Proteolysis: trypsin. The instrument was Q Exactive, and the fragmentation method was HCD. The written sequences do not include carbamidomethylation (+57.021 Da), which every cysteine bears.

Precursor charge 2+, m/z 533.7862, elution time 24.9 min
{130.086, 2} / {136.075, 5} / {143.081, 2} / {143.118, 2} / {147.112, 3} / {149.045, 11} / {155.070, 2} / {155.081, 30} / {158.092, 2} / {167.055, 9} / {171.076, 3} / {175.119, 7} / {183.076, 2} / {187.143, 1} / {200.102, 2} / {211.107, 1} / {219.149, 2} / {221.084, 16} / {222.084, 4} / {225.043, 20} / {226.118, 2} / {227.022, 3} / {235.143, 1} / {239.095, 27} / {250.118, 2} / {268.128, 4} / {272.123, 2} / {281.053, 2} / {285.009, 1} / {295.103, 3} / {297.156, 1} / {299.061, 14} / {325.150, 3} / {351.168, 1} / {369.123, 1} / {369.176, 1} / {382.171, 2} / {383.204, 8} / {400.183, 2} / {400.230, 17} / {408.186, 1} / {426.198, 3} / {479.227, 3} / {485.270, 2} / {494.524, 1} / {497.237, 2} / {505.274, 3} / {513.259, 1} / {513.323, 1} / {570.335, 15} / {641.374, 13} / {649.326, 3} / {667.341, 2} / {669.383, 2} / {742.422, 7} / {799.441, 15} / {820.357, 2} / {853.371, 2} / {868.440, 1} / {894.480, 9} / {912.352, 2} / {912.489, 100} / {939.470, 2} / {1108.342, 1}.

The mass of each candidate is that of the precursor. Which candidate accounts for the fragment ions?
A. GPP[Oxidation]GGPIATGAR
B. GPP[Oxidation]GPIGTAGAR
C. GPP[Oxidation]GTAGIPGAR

Option C.

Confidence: 90%
Assigned peaks: {"912.489": "y10", "155.081": "b2", "400.230": "y4", "799.441": "y9", "570.335": "y6", "641.374": "y7", "894.480": "y10-H2O", "383.204": "y4-NH3", "175.119": "y1", "742.422": "y8", "268.128": "b3", "171.076": "internal P[Oxidation]G", "325.150": "b4", "649.326": "b8-H2O", "426.198": "b5", "505.274": "y11(2+)", "479.227": "b6-H2O", "143.081": "internal P[Oxidation]G-CO", "272.123": "internal P[Oxidation]GT", "158.092": "y1-NH3", "250.118": "b3-H2O", "667.341": "b8", "226.118": "internal PGA", "497.237": "b6", "400.183": "internal P[Oxidation]GTAG", "408.186": "b5-H2O", "211.107": "internal PP[Oxidation]", "369.176": "internal PP[Oxidation]GT", "297.156": "a4"}